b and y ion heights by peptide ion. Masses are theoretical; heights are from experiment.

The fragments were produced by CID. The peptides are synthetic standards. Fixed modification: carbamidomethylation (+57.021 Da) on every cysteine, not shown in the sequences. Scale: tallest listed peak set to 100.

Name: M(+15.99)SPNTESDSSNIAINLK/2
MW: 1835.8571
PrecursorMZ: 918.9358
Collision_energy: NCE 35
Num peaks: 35
260.20 1 y2
332.13 1 b3
374.24 15 y3
446.17 2 b4
480.28 1 y9++
487.32 9 y4
547.22 2 b5
558.36 21 y5
581.31 1 y11++
671.45 5 y6
676.26 5 b6
696.35 1 y13++
753.38 1 y14++
763.29 2 b7
785.49 6 y7
801.90 100 y15++
845.42 5 y16++
872.52 7 y8
878.32 12 b8
959.55 12 y9
965.35 1 b9
1052.38 1 b10
1074.58 8 y10
1161.61 33 y11
1166.43 2 b11
1279.51 10 b12
1290.65 11 y12
1350.55 5 b13
1391.70 6 y13
1463.63 10 b14
1505.74 1 y14
1577.67 2 b15
1602.80 5 y15
1689.83 1 y16
1690.76 1 b16

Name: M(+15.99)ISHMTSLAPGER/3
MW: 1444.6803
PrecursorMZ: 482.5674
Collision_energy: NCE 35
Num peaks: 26
175.12 6 y1
181.10 1 y3++
229.62 31 y4++
243.11 2 b4++
261.13 10 b2
265.14 7 y5++
304.16 2 y2
359.16 11 b6++
361.18 13 y3
365.20 9 y7++
458.24 100 y4
459.21 43 b8++
494.73 68 b9++
529.27 19 y5
543.26 7 b10++
571.77 4 b11++
593.29 29 y11++
616.26 9 b5
642.36 7 y6
649.83 6 y12++
717.31 3 b6
729.39 4 y7
804.34 6 b7
830.44 1 y8
917.42 7 b8
988.46 11 b9

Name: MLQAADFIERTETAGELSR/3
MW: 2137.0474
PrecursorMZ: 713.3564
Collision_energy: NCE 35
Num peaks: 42
245.13 29 b2
262.15 45 y2
281.15 3 y5++
367.20 3 y7++
373.19 17 b3
375.24 7 y3
431.72 2 y8++
444.23 8 b4
482.24 7 y9++
504.28 12 y4
515.26 18 b5
560.29 13 y10++
561.30 39 y5
588.30 21 b10++
624.81 23 y11++
630.29 40 b6
632.34 74 y6
638.82 43 b11++
681.35 62 y12++
703.34 68 b12++
733.38 43 y7
753.87 17 b13++
754.89 25 y13++
777.36 40 b7
789.39 37 b14++
812.40 58 y14++
817.90 26 b15++
847.92 40 y15++
862.43 25 y8
882.42 50 b16++
883.44 75 y16++
890.44 15 b8
938.96 66 b17++
947.47 100 y17++
963.47 20 y9
982.48 11 b18++
1004.01 9 y18++
1019.49 10 b9
1175.59 1 b10
1248.62 1 y11
1276.64 1 b11
1405.68 1 b12

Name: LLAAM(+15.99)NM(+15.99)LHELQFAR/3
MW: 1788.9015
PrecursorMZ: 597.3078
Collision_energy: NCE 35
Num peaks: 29
175.12 1 y1
197.12 1 y3++
227.18 6 b2
246.16 1 y2
261.15 1 y4++
298.21 2 b3
317.69 1 y5++
369.25 1 b4
393.22 1 y3
450.74 1 y7++
507.28 1 y8++
514.26 1 b9++
516.29 1 b5
521.28 1 y4
578.78 1 b10++
630.33 1 b6
634.37 1 y5
635.32 1 b11++
637.82 3 y10++
699.35 1 b12++
711.34 7 y11++
746.86 15 y12++
763.41 1 y6
777.36 1 b7
782.37 100 y13++
838.92 4 y14++
890.45 1 b8
900.47 1 y7
1013.55 1 y8

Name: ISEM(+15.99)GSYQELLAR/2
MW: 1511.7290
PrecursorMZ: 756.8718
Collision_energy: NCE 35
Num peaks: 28
246.16 29 y2
330.17 4 b3
359.24 46 y3
365.22 1 y6++
446.75 1 y7++
472.32 39 y4
477.20 15 b4
490.26 2 y8++
518.77 1 y9++
534.22 5 b5
592.29 38 y10++
601.37 44 y5
621.25 3 b6
656.81 29 y11++
700.33 51 y12++
729.43 60 y6
784.32 6 b7
892.49 59 y7
912.38 9 b8
979.52 35 y8
1036.54 100 y9
1041.42 14 b9
1154.50 22 b10
1183.58 28 y10
1267.59 20 b11
1312.62 6 y11
1338.62 10 b12
1399.65 4 y12

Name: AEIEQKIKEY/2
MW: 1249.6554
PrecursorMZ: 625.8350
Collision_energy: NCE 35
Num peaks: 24
182.08 2 y1
201.09 11 b2
311.12 6 y2
314.17 8 b3
350.19 1 b6++
404.73 2 y6++
439.22 28 y3
443.21 11 b4
469.25 2 y7++
470.78 4 b8++
525.80 100 y8++
535.30 94 b9++
552.30 14 y4
571.27 8 b5
590.32 7 y9++
680.40 16 y5
699.37 10 b6
808.46 16 y6
812.45 47 b7
937.50 21 y7
940.55 24 b8
1050.58 11 y8
1069.59 2 b9
1179.63 1 y9